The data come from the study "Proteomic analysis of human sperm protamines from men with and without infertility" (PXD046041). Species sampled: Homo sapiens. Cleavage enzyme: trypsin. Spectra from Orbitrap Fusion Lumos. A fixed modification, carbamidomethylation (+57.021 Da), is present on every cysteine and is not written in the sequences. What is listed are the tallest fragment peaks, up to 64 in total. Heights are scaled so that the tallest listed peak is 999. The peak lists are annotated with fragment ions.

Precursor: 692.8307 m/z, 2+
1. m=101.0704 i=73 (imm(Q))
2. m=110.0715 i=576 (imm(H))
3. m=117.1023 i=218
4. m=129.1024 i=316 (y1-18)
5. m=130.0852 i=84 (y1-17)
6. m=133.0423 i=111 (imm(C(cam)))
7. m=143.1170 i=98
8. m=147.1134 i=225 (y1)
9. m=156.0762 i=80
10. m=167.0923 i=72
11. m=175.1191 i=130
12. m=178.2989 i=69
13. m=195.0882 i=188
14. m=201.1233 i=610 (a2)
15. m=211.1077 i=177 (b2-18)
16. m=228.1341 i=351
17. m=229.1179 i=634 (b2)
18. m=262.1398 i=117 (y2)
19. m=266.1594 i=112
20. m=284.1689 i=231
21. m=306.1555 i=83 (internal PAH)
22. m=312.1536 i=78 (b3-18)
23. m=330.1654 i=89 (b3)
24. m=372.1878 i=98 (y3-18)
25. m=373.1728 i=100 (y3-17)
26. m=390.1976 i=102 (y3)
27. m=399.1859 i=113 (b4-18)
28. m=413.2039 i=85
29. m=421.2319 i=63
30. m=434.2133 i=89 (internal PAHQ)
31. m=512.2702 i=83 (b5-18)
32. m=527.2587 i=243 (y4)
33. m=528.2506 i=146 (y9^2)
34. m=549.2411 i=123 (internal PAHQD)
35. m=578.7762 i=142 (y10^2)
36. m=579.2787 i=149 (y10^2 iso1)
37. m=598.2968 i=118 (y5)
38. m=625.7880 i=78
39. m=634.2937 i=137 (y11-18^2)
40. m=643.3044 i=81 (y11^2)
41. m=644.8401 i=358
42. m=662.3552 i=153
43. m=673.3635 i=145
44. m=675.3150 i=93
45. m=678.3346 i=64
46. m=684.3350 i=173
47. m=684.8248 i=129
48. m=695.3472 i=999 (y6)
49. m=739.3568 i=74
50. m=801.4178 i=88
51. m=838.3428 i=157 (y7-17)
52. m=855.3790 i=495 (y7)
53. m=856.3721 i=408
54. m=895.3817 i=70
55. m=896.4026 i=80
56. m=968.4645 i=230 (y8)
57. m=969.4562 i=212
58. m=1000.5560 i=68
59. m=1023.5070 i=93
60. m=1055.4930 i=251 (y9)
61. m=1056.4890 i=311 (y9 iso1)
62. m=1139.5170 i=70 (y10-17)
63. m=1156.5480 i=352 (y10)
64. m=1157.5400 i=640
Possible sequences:
* VQ[Deamidated]TSLCPAHQDK, probability 98%
Mods: deamidation on Q2
Monoisotopic mass: 1383.6453 Da
Mass error: +1.1 ppm
Intensity explained: 63%
Backbone bonds with an ion: 11 of 11
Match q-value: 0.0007
Neutral mass: 1383.647 Da